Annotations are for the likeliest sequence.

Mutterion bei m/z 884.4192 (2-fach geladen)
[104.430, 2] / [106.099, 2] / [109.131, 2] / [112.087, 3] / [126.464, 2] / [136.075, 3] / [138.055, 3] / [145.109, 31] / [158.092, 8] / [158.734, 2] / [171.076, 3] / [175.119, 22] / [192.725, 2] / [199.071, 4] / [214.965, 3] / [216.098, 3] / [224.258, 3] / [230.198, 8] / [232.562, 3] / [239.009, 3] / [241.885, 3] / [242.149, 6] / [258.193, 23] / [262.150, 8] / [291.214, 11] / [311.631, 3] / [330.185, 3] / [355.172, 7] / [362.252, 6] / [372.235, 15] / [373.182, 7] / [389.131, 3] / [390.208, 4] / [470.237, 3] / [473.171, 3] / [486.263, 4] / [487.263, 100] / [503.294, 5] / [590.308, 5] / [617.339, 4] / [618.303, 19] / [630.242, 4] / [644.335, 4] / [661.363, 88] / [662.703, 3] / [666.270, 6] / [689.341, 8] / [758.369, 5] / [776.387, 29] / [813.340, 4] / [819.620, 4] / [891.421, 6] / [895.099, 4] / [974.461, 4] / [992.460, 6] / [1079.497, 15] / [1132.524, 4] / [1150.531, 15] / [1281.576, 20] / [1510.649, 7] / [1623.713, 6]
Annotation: 175.119 y(1), 262.150 y(2), 390.208 y(3), 503.294 y(4), 661.363 y(6), 891.421 y(8), 1079.497 y(10), 1150.531 y(11), 1281.576 y(12), 1510.649 y(14), 258.193 b(1), 372.235 b(2), 487.263 b(3), 618.303 b(4), 689.341 b(5), 992.460 b(8), 158.092 y(1)-NH3, 373.182 y(3)-NH3, 486.263 y(4)-NH3, 644.335 y(6)-NH3, 974.461 y(9)-H2O, 1132.524 y(11)-H2O, 470.237 b(3)-NH3, 758.369 b(6)-H2O, 230.198 a(1), 590.308 a(4), 216.098 int. QS, 242.149 int. LQ, 389.131 int. TDDG, 112.087 immonium R-NH3, 145.109 tag ion
Plausible peptides:
* [+144.1021]-LNDMASTDDGTLQSR (confident, 99%)
PTMs: an iTRAQ 4-plex tag on the N-terminus
Calculated monoisotopic mass: 1766.8227 Da
Intensity explained: 77%
Bond coverage: 12 of 14
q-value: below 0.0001
From protein: Ran-binding protein 3 (Ranbp3, Q9CT10)
Position in protein: 352-366
Species: Mus musculus

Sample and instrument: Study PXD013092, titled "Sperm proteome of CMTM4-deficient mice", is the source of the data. Sample from Mus musculus. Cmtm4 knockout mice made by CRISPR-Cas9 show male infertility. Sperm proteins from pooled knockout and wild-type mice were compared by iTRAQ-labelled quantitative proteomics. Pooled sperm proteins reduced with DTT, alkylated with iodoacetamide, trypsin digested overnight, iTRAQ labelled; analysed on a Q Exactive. Sample conditions: material: sperm; itraq mix: Cmtm4 knockout and wild type. Digestion was done with trypsin. The measurements were made on Q Exactive.